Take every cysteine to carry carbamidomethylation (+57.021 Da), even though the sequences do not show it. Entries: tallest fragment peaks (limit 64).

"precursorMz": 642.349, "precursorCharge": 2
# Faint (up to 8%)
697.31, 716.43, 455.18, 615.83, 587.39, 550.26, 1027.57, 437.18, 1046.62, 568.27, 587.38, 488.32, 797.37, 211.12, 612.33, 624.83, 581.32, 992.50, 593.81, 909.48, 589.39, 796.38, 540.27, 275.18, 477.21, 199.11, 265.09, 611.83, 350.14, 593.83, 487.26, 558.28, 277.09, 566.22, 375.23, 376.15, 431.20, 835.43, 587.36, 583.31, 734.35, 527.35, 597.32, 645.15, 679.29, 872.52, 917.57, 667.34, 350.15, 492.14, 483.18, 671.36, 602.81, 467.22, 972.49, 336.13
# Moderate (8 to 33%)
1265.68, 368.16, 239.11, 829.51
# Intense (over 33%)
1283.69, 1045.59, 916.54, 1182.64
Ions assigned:
* 211.12 = a2
* 239.11 = b2
* 350.15 = b3-H2O
* 368.16 = b3
* 375.23 = y3
* 437.18 = b4-H2O
* 455.18 = b4
* 467.22 = HESL internal
* 488.32 = y4
* 550.26 = b5-H2O
* 568.27 = b5
* 583.31 = y10-NH3 2+
* 587.39 = y5
* 679.29 = b6-H2O
* 697.31 = b6
* 716.43 = y6
* 796.38 = b7
* 829.51 = y7
* 909.48 = b8
* 916.54 = y8
* 992.50 = b9-H2O
* 1027.57 = y9-H2O
* 1045.59 = y9
* 1182.64 = y10
* 1283.69 = precursor
Rank 1: THESLEVLTVR
Estimated probability: 99%
Other possibilities: none
Mods: none | Calculated mass: 1282.6881 Da | Intensity explained: 80% | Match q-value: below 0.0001 | Species: Bos taurus | Observed mass: 1282.683 Da | Residues whose order the peaks leave open: T9-R11

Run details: Source organism: Bos taurus. The study compares the proteome of bovine embryos developed in vivo (recovered from superovulated, inseminated donors) with embryos produced in vitro, to assess the maternal contribution to early development. Pools of 4 grade-1 embryos at five stages (4-6 cell, 8-12 cell, morula, compact morula, blastocyst) were analysed by label-free quantitative nanoLC-MS/MS, with 3-4 pools per origin and stage. The protein sample was treated with trypsin for digestion. Source instrument: timsTOF.